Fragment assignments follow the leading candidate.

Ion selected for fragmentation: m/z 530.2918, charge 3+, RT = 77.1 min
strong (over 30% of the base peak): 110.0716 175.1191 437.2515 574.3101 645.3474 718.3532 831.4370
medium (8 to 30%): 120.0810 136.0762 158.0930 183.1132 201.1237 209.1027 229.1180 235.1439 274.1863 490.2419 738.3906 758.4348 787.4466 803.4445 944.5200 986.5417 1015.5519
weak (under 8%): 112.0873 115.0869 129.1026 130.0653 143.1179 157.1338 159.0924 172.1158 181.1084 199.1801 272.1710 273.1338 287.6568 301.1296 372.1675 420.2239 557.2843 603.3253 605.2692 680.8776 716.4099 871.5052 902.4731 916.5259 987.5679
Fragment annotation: 175.1191: y1 +R, 274.1863: y2 +V, 437.2515: y3 +Y, 574.3101: y4 +H, 287.6568: y4^2, 645.3474: y5 +A, 758.4348: y6 +I, 986.5417: y8 +DI, 680.8776: y11^2 +AFR, 738.3906: y12^2 +D, 229.1180: b2 +ID, 603.3253: b5 +AFR, 718.3532: b6 +D, 831.4370: b7 +I, 944.5200: b8 +I, 1015.5519: b9 +A, 158.0930: y1-NH3, 420.2239: y3-NH3, 557.2843: y4-NH3, 201.1237: a2, 803.4445: a7, 916.5259: a8, 987.5679: a9, 181.1084: internal AH-CO, 209.1027: internal AH, 273.1338: internal HY-CO, 301.1296: internal HY, 372.1675: internal AHY, 490.2419: internal DAFR, 110.0716: imm(H), 112.0873: imm(R-NH3), 120.0810: imm(F), 136.0762: imm(Y)
Proposed peptide: IDAFRDIIAHYVR
Confidence: 99%
Calculated mass: 1587.8522 Da
Precursor mass error: +0.9 ppm
Explained intensity: 89%
Backbone bonds with an ion: 10 of 12
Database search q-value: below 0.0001
Precursor neutral mass: 1587.854 Da
Residues whose order the peaks leave open: A3-R5

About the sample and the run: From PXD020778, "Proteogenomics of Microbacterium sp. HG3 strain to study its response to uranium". This one is from Microbacterium sp. Conditions of this sample: strain: HG3. The proteins underwent trypsin digestion. Note that the instrument was Q Exactive HF.